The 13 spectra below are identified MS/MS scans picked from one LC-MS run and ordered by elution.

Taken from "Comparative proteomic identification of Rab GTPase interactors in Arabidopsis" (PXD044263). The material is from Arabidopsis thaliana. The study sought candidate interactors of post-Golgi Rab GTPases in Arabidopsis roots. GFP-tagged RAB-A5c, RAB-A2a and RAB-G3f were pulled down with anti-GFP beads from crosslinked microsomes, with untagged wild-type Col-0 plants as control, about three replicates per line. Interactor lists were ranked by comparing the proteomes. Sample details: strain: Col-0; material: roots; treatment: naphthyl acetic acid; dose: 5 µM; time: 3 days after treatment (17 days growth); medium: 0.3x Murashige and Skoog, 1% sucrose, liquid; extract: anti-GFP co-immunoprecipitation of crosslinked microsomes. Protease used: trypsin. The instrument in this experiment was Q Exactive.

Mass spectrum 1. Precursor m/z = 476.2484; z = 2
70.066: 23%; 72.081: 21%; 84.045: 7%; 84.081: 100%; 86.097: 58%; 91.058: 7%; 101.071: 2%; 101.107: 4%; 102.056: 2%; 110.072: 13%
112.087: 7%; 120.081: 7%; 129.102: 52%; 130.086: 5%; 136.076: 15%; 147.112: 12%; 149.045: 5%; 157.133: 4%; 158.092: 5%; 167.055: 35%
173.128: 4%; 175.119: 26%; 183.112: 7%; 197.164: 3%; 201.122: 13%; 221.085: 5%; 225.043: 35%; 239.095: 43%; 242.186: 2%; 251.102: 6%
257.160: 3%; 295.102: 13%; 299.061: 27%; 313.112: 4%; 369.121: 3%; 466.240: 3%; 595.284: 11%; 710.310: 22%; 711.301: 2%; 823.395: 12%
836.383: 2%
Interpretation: KLDEFGSR (99%)
Intensity explained: 42% | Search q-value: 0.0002
Assignments: 84.081 immonium K-NH3, 86.097 immonium L/I, 175.119 y1, 710.310 y6, 823.395 y7, 595.284 y5, 120.081 immonium F, 84.045 immonium E-H2O, 112.087 immonium R-NH3, 158.092 y1-NH3, 101.107 a1, 466.240 y4, 102.056 immonium E, 242.186 b2

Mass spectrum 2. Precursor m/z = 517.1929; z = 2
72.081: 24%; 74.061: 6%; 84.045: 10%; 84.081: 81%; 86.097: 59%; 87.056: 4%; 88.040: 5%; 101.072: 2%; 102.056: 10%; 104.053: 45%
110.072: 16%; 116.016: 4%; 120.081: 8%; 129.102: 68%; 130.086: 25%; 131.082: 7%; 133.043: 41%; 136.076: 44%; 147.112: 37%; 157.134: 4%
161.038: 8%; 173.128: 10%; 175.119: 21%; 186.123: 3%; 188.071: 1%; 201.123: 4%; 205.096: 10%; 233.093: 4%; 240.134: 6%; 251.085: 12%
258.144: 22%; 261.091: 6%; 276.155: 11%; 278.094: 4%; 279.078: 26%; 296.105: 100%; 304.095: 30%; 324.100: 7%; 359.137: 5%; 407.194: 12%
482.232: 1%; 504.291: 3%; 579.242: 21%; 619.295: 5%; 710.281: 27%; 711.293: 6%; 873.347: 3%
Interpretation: C(+57.02)YMGDMEK (99%)
Intensity explained: 70% | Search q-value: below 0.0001
Assignments: 296.105 a2, 84.081 immonium K-NH3, 129.102 y1-H2O, 104.053 immonium M, 136.076 immonium Y, 133.043 a1, 147.112 y1, 304.095 MGD internal, 710.281 y6, 130.086 y1-NH3, 258.144 y2-H2O, 579.242 y5, 407.194 y3, 276.155 y2, 102.056 immonium E, 84.045 immonium E-H2O, 324.100 b2, 261.091 ME internal, 88.040 immonium D, 233.093 ME-CO internal, 873.347 y7

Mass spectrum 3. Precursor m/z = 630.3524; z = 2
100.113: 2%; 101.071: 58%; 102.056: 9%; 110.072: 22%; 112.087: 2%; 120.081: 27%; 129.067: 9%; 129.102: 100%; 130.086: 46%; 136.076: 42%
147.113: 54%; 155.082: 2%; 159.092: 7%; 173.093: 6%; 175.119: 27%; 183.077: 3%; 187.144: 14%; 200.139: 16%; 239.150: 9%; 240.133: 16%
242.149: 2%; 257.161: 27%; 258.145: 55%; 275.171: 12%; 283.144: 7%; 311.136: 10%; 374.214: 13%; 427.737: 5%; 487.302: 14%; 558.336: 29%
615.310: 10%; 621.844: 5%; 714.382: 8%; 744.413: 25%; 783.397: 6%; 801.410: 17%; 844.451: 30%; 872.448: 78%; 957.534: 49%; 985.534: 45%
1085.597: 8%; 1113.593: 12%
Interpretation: TLRDEVSALQK (99%)
Intensity explained: 69% | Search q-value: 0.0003
Assignments: 129.102 y1-H2O, 872.448 b8, 101.071 immonium Q, 258.145 y2-NH3, 147.113 y1, 957.534 a9, 130.086 y1-NH3, 985.534 b9, 844.451 a8, 257.161 y2-H2O, 801.410 b7, 187.144 a2, 275.171 y2, 1113.593 b10, 615.310 b5, 102.056 immonium E, 1085.597 a10, 714.382 b6, 783.397 b7-H2O, 621.844 precursor-NH3++, 112.087 immonium R-NH3

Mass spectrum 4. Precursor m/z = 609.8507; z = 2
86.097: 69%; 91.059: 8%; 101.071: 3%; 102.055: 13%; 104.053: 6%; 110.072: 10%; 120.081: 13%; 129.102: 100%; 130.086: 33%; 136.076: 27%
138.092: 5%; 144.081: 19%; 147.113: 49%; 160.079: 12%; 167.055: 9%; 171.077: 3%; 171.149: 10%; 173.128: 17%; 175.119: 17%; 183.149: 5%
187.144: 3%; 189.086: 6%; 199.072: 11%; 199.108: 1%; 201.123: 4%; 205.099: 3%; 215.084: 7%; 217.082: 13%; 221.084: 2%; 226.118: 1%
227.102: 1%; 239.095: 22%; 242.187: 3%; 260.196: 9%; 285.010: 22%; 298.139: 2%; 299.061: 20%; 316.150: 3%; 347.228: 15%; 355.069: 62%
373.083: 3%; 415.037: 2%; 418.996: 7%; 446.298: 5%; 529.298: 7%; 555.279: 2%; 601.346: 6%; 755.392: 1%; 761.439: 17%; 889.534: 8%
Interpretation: ESLKDTVVSLK (99%)
Intensity explained: 52% | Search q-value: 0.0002
Assignments: 129.102 y1-H2O, 86.097 immonium L/I, 147.113 y1, 130.086 y1-NH3, 761.439 y7, 347.228 y3, 217.082 b2, 102.055 a1, 199.072 b2-H2O, 260.196 y2, 889.534 y8, 189.086 a2, 446.298 y4, 316.150 DTV internal, 242.187 y2-H2O, 298.139 DTV-H2O internal, 555.279 b5-H2O, 755.392 b7-H2O

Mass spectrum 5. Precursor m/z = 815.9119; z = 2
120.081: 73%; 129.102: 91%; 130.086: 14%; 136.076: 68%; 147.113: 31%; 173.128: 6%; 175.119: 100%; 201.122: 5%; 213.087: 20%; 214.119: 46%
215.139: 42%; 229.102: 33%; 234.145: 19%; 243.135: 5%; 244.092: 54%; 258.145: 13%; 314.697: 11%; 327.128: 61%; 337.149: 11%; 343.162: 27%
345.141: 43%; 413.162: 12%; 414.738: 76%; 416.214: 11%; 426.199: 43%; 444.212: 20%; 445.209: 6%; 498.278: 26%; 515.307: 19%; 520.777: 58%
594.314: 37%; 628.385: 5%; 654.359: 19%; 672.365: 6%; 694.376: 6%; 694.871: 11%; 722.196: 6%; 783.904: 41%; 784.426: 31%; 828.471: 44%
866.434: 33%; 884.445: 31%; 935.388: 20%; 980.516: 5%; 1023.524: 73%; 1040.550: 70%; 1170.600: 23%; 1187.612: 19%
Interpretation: GGETVFPDAEIPSRR (99%)
Intensity explained: 62% | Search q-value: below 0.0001
Assignments: 175.119 y1, 414.738 y7++, 120.081 immonium F, 1023.524 y9-NH3, 1040.550 y9, 327.128 b4-H2O, 520.777 y9++, 244.092 b3, 828.471 y7, 345.141 b4, 426.199 b5-H2O, 215.139 EI-CO internal, 594.314 y10++, 498.278 y4-NH3, 1170.600 y10-NH3, 213.087 PD internal, 444.212 b5, 515.307 y4, 1187.612 y10, 416.214 a5, 173.128 TV-CO internal, 694.376 y12++, 628.385 y5, 201.122 TV internal, 243.135 EI internal

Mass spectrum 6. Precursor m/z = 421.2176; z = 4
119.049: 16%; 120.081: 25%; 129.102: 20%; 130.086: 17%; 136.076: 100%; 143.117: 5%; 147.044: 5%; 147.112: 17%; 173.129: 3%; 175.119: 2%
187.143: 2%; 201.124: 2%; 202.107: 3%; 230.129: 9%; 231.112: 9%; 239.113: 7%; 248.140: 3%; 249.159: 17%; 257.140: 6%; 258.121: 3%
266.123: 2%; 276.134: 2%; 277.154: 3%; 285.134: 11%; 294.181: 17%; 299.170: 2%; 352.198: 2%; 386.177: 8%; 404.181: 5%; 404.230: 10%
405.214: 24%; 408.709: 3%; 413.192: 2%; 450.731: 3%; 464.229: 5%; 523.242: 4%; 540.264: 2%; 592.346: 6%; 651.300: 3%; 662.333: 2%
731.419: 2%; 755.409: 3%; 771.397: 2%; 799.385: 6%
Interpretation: YLTHFHQYGIQFK (99%)
Intensity explained: 79% | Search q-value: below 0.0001
Assignments: 136.076 immonium Y, 120.081 immonium F, 405.214 y3-NH3, 129.102 y1-H2O, 249.159 a2, 147.112 y1, 294.181 y2, 130.086 y1-NH3, 285.134 HF internal, 404.230 y3-H2O, 239.113 TH internal, 592.346 y5, 257.140 HF-CO internal, 799.385 b6, 464.229 b7++, 523.242 THFH internal, 277.154 b2, 248.140 QF-CO internal, 755.409 y6, 276.134 QF internal, 771.397 a6, 413.192 FHQ internal, 299.170 GIQ internal, 662.333 b5, 352.198 LTH internal, 266.123 HQ internal

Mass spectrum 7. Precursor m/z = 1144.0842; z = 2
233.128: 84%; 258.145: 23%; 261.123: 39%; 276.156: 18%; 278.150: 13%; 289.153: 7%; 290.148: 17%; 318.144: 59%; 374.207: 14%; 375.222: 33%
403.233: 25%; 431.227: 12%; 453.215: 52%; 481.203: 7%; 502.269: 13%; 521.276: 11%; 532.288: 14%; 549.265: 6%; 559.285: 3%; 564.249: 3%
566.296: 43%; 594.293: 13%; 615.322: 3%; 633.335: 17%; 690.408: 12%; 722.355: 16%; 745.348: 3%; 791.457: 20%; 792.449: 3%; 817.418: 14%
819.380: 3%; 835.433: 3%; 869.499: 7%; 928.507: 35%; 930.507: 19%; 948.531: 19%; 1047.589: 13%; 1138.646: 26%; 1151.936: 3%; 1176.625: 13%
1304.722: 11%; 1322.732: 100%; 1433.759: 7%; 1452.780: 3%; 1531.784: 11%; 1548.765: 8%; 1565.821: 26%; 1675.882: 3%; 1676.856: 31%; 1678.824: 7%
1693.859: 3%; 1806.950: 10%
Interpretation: YGPYLQNEPSPLHTTTIVEK (98%)
Intensity explained: 80% | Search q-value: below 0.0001
Assignments: 1322.732 y12, 233.128 PY-CO internal, 318.144 b3, 453.215 a4, 566.296 a5, 261.123 PY internal, 928.507 y8, 375.222 y3, 1676.856 y15-NH3, 1138.646 y10, 1565.821 y14, 258.145 y2-H2O, 791.457 y7, 276.156 y2, 290.148 a3, 633.335 PSPLHT internal, 722.355 b6, 374.207 PYL internal, 532.288 PSPLH internal, 502.269 PYLQ internal, 594.293 b5, 431.227 GPYL internal, 690.408 y6, 1304.722 y12-H2O, 1806.950 y16, 1548.765 y14-NH3, 1433.759 y13-H2O, 481.203 b4, 1675.882 y15-H2O, 1693.859 y15, 745.348 PYLQNE internal, 819.380 b7-NH3

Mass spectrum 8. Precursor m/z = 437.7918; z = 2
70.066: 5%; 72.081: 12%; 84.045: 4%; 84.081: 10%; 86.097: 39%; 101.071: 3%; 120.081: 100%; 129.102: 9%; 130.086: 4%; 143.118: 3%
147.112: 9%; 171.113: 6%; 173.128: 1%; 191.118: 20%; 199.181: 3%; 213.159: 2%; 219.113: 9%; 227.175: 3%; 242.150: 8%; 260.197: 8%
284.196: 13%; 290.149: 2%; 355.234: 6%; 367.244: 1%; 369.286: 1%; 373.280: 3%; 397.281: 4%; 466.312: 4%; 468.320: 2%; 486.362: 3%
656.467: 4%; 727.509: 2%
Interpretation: FAAVLILK (99%)
Intensity explained: 93% | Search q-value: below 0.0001
Assignments: 120.081 immonium F, 86.097 immonium L/I, 191.118 a2, 284.196 AVL internal, 72.081 immonium V, 84.081 immonium K-NH3, 129.102 y1-H2O, 219.113 b2, 147.112 y1, 242.150 AAV internal, 260.197 y2, 171.113 AV internal, 355.234 AAVL internal, 656.467 y6, 397.281 AVLI internal, 130.086 y1-NH3, 227.175 LI internal, 373.280 y3, 199.181 LI-CO internal, 486.362 y4, 143.118 AV-CO internal, 213.159 VL internal, 290.149 b3, 727.509 y7

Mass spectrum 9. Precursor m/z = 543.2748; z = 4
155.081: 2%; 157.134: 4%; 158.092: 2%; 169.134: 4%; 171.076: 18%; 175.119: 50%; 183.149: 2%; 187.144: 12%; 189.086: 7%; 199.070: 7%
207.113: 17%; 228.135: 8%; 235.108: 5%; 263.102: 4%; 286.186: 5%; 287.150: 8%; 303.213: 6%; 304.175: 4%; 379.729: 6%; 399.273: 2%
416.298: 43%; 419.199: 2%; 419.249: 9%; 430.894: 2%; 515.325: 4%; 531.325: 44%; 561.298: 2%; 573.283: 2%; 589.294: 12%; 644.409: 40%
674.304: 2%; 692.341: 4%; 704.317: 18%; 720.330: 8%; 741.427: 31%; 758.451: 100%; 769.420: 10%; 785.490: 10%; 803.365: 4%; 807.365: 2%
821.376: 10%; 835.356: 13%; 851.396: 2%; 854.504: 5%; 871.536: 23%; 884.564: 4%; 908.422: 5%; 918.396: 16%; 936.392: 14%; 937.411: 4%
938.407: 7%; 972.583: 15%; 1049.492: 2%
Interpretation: ESFDFRPGMMTINLDLKR (90%)
Intensity explained: 66% | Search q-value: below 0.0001
Assignments: 758.451 y6, 175.119 y1, 531.325 y4, 416.298 y3, 644.409 y5, 741.427 y6-NH3, 871.536 y7, 207.113 SF-CO internal, 972.583 y8, 228.135 IN internal, 199.070 b2-H2O, 189.086 a2, 379.729 y6++, 303.213 y2, 854.504 y7-NH3, 286.186 y2-NH3, 235.108 SF internal, 263.102 FD internal, 304.175 FR internal, 399.273 y3-NH3, 158.092 y1-NH3, 155.081 PG internal

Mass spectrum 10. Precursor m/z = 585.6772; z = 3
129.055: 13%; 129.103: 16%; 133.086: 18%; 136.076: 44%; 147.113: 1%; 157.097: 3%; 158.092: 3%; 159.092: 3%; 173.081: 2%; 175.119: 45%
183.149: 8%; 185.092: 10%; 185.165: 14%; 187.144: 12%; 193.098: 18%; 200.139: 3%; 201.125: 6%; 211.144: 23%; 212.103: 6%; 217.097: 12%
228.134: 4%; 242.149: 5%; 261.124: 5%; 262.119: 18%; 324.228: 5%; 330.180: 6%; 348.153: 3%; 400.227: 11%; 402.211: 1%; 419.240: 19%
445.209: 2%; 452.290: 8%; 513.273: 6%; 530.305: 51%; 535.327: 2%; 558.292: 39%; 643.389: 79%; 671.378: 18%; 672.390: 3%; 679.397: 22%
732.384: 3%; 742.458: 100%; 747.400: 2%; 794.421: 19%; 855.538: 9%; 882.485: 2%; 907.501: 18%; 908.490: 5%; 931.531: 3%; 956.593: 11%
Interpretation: SPYPLIQTIVLQNIR (99%)
Intensity explained: 66% | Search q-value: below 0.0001
Assignments: 742.458 y6, 643.389 y5, 530.305 y4, 175.119 y1, 136.076 immonium Y, 558.292 b5, 211.144 PL internal, 671.378 b6, 956.593 y8, 185.092 b2, 855.538 y7, 183.149 PL-CO internal, 452.290 PLIQ internal, 513.273 y4-NH3, 242.149 IQ internal, 324.228 PLI internal, 261.124 PY internal, 228.134 NI internal, 200.139 NI-CO internal, 348.153 b3, 158.092 y1-NH3, 157.097 a2, 445.209 b4

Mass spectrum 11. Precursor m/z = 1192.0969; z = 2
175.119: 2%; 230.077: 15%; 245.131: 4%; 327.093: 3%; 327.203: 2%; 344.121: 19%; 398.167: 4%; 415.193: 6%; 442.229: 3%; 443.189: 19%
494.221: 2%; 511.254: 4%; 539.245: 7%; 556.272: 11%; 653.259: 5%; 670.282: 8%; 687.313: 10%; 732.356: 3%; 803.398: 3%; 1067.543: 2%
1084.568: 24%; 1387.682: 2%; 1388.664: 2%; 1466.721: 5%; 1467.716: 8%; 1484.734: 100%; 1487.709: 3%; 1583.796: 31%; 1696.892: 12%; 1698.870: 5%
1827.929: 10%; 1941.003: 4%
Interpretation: NDNVLMIVPSSEPLAAGWQWR (99%)
Intensity explained: 93% | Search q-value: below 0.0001
Assignments: 1484.734 y13, 1583.796 y14, 1084.568 y9, 443.189 b4, 344.121 b3, 230.077 b2, 1696.892 y15, 556.272 b5, 1827.929 y16, 687.313 b6, 1467.716 y13-NH3, 670.282 b6-NH3, 539.245 b5-NH3, 415.193 a4, 1466.721 y13-H2O, 245.131 LM internal, 1941.003 y17, 732.356 y5, 803.398 y6, 327.093 b3-NH3, 442.229 DNVL internal, 1387.682 y12, 1067.543 y9-NH3, 327.203 NVL internal, 175.119 y1

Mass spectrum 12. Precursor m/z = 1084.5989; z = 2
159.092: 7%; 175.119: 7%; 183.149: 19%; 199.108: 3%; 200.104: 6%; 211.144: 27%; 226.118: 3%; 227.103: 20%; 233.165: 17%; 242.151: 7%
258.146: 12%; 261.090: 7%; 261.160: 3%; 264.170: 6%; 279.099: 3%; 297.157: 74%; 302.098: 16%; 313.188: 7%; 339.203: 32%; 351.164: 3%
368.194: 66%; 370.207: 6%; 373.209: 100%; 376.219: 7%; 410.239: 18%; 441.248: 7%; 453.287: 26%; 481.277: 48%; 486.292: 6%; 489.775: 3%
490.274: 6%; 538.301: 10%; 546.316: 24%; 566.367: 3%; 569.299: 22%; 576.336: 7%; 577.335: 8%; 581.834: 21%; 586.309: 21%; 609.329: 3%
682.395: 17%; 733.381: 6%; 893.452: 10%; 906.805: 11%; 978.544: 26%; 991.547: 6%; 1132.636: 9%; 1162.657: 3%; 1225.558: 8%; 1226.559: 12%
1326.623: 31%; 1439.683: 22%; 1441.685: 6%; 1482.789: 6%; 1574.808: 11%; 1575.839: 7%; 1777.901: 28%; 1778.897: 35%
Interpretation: LPAQAIGAAGGALAIMEFIPEK (90%)
Intensity explained: 50% | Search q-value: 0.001 | Species: Arabidopsis thaliana
Assignments: 373.209 y3, 297.157 PAQ internal, 368.194 PAQA internal, 481.277 b5, 211.144 b2, 978.544 b12, 183.149 a2, 410.239 b4, 258.146 y2-H2O, 1574.808 y16, 893.452 y7, 538.301 PAQAIG internal, 577.335 b6-NH3, 242.151 AIG internal, 313.188 QAI internal, 200.104 GAA internal, 486.292 y4, 264.170 b3-H2O, 370.207 QAIG internal, 1162.657 b14
Likely also present: FLQPLQLTSEEFFPQWR (2+, m/z 1083.55): 175.119 y1, 261.160 b2, 586.309 y4, 733.381 y5, 1225.558 y9, 1777.901 y14

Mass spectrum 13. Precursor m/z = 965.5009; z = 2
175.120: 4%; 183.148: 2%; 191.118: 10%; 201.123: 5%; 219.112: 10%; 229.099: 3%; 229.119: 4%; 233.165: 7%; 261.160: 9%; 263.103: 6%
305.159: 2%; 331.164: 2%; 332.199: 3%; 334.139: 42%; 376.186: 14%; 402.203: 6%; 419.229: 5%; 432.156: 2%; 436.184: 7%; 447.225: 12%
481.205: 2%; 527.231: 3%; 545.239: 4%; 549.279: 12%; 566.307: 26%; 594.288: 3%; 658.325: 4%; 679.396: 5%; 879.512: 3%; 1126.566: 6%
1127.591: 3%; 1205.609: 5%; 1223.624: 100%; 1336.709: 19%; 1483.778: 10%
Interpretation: AFDLFLPSC(+57.02)SLLPFFR (99%)
Intensity explained: 92% | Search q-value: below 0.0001
Assignments: 1223.624 y10, 334.139 b3, 566.307 y4, 1336.709 y11, 376.186 FDL internal, 447.225 b4, 549.279 y4-NH3, 219.112 b2, 1483.778 y12, 191.118 a2, 261.160 LF internal, 233.165 LF-CO internal, 263.103 FD internal, 1126.566 y9, 679.396 y5, 419.229 a4, 201.123 SL internal, 1205.609 y10-H2O, 175.120 y1, 658.325 PSC(+57.02)SLL internal, 545.239 PSC(+57.02)SL internal, 229.119 DL internal, 879.512 y7, 594.288 b5, 432.156 PSC(+57.02)S internal, 305.159 y2-NH3